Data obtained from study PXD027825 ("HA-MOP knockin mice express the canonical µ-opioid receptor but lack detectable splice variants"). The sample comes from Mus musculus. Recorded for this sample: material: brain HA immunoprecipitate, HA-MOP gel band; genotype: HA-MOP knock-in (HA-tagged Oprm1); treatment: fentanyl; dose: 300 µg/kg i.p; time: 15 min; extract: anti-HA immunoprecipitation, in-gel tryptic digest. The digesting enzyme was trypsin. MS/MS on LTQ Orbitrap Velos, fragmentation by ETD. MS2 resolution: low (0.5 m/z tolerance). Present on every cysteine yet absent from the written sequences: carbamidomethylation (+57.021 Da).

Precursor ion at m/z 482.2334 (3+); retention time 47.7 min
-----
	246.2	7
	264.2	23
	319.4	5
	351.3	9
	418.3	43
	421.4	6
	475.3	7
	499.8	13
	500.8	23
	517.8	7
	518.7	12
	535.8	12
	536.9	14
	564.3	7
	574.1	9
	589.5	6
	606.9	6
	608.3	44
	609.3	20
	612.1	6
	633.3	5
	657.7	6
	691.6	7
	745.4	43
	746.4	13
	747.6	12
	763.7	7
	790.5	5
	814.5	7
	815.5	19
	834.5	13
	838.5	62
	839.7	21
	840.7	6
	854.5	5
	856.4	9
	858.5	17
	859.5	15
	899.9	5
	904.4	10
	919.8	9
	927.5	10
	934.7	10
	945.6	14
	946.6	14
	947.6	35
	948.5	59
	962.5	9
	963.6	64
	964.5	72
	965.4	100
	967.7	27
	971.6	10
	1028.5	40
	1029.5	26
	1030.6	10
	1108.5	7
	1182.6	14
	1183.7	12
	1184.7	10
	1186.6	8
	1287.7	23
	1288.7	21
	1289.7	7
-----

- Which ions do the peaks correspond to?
  z2 +SR 246.2 | z4 +DG 418.3 | z5 +G 475.3 | z8 +HLL 838.5 | z9 +E 967.7 | z11 +SQ 1182.6 | c2 +VM(+15.99) 264.2 | c3 +S 351.3 | c5 +QE 608.3 | c6 +H 745.4 | c7 +L 858.5 | c8 +L 971.6 | c9 +G 1028.5 | c12 +DGS 1287.7

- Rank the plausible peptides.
  VM(+15.99)SQEHLLGDGSR (99%)

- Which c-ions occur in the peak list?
  c2, c3, c5, c6, c7, c8, c9 and c12.

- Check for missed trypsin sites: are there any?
  No.

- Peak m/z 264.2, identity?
  For m/z 264.2, the assignment is c2: the first 2 residues (VM), charge 1+.

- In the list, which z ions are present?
  z2, z4, z5, z8, z9 and z11.